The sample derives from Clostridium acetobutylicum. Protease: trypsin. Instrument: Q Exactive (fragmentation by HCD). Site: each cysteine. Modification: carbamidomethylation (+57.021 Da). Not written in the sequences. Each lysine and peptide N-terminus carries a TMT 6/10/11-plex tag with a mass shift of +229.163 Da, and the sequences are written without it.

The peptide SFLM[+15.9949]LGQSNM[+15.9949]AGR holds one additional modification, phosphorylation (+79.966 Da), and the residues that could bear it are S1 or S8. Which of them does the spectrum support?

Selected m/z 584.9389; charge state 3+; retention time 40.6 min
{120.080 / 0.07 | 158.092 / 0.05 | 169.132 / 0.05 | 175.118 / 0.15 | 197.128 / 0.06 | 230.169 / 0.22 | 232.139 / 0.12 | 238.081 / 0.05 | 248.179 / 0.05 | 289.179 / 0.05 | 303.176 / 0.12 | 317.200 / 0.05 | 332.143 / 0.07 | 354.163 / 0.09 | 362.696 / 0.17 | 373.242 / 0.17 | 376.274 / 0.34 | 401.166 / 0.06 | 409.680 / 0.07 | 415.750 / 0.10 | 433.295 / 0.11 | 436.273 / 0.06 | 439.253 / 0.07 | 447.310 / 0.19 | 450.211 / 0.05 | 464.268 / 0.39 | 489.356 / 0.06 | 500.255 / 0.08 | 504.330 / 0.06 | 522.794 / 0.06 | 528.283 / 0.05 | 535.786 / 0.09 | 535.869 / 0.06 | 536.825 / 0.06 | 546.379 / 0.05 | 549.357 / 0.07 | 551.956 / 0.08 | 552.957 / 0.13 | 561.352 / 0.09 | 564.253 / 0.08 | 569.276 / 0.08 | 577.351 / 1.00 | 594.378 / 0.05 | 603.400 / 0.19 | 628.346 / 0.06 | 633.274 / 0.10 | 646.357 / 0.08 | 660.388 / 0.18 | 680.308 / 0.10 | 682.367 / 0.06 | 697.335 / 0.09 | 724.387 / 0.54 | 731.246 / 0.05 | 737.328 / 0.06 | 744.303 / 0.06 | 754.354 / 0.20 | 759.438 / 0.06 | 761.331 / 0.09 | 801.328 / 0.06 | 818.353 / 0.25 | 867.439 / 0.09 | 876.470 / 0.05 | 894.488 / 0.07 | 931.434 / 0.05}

A fit to b2 at 464.268, b3 at 577.351 and b4 at 724.387 is obtained with S8 and not with S1. SFLM[+15.9949]LGQS[+79.9663]NM[+15.9949]AGR, modified at S8.

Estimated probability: 99%
Assigned peaks:
120.080 immonium F
158.092 y1-NH3
175.118 y1
230.169 whole tag
232.139 y2
303.176 y3
317.200 b1
409.680 y8-H3PO4^2+
436.273 a2
450.211 y4
464.268 b2
500.255 y5-CH4SO
549.357 a3
564.253 y5
577.351 b3
633.274 y6-H3PO4
660.388 b4-CH4SO
724.387 b4
731.246 y6
761.331 y7-H3PO4
818.353 y8-H3PO4
894.488 b6
931.434 y9-H3PO4